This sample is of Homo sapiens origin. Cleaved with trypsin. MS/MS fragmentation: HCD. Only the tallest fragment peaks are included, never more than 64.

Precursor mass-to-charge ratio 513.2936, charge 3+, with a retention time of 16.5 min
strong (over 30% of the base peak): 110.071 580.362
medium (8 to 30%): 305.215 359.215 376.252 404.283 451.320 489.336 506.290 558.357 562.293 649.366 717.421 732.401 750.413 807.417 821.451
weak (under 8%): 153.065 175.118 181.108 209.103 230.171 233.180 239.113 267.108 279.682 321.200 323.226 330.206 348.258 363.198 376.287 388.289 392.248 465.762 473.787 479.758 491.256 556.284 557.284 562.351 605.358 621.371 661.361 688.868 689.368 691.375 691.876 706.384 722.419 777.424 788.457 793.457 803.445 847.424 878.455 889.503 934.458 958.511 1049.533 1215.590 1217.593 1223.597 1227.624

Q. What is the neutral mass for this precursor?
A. Using (m/z − 1.00728) × 3, the mass is 1536.859 Da.

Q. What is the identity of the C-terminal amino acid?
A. It is lysine (K).

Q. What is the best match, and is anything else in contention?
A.
  (tmtpro)-ALC(cam)TAHEK(tmtpro) (confidence 99%)

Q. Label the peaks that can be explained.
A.
- H immonium, 110.071
- y2, 580.362
- y1, 451.320
- b2, 489.336
- b1, 376.252
- b5, 821.451
- y3, 717.421
- y3(2+), 359.215
- b4, 750.413
- b3, 649.366
- cleaved tag, 305.215
- b4-H2O, 732.401
- y2-H2O, 562.351
- b5-H2O, 803.445
- int HE, 267.108
- a5, 793.457
- y4, 788.457
- a4, 722.419
- a1, 348.258
- b6(2+), 479.758
- y5, 889.503
- int AH, 209.103
- a3, 621.371
- y6, 1049.533
- int HE-CO, 239.113
- int AH-CO, 181.108
- b6, 958.511

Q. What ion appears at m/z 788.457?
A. m/z: 788.457 | Ion: y4 | Description: the last 4 residues (AHEK), charge 1+

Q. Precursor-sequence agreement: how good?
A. The m/z should be 513.2933 in theory, so the error is +0.7 ppm.

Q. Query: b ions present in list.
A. b1, b2, b3, b4, b5 and b6.

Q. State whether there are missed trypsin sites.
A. Count: 0.